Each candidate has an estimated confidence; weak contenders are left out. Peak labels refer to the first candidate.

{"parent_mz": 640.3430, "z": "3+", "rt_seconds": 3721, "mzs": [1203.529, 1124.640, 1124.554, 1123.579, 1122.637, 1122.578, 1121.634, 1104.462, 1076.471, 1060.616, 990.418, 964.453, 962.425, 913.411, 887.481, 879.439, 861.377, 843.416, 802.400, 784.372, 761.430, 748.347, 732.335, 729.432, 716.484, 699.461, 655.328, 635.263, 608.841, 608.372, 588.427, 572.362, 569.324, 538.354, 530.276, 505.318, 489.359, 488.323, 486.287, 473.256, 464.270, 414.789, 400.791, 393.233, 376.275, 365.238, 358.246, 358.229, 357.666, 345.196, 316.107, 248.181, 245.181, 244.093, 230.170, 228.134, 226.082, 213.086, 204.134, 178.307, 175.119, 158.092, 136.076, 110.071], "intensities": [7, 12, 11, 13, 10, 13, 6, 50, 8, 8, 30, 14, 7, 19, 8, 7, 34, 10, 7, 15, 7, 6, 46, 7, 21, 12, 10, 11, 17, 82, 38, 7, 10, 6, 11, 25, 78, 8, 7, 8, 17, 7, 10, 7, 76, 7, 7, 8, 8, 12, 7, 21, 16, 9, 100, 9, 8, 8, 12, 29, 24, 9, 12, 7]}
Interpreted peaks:
intact tag	230.170
y2	489.359
y1	376.275
b8	1104.462
b5	732.335
y3	588.427
b6	861.377
b7	990.418
y4	716.484
y2(2+)	245.181
b1	345.196
y4-NH3	699.461
b3	530.276
a8	1076.471
b2	473.256
b9	1203.529
a7	962.425
What it could be:
- (tmt)-DQGSDEENVQVLK(tmt), 99%
Error: +1.2 ppm
Intensity explained: 49%
Species: Mus musculus
Specificity: one end was not made by the enzyme
Order taken from the database: S4-D5

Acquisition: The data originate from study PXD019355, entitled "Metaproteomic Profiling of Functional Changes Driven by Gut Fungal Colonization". Taxon: Mus musculus. Sample details: material: jejunal tissue. The digest was prepared with trypsin. MS instrument: Orbitrap Fusion Lumos | fragmentation: HCD.